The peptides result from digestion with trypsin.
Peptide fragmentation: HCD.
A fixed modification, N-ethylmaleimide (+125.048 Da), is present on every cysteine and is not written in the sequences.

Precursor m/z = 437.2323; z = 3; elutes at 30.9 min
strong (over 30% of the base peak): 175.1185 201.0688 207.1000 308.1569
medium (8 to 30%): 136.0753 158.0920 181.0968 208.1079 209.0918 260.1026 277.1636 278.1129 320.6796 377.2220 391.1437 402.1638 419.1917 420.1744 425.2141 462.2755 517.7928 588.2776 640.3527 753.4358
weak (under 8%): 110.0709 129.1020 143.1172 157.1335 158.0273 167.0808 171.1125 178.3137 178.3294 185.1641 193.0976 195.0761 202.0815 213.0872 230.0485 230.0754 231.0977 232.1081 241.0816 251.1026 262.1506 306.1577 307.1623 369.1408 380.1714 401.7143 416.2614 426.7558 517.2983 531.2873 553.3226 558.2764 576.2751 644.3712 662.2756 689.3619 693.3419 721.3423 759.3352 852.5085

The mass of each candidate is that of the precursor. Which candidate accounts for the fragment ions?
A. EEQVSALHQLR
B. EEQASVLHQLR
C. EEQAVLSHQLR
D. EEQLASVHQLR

Result: C, EEQAVLSHQLR.

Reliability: 99%
Interpreted peaks:
110.0709,immonium H
158.0920,y1-NH3
175.1185,y1
231.0977,a2
241.0816,b2-H2O
277.1636,y4 2+
320.6796,y5 2+
369.1408,b3-H2O
377.2220,y6 2+
416.2614,y3
426.7558,y7 2+
462.2755,y8 2+
517.2983,y9-H2O 2+
517.7928,y9-NH3 2+
553.3226,y4
640.3527,y5
753.4358,y6
852.5085,y7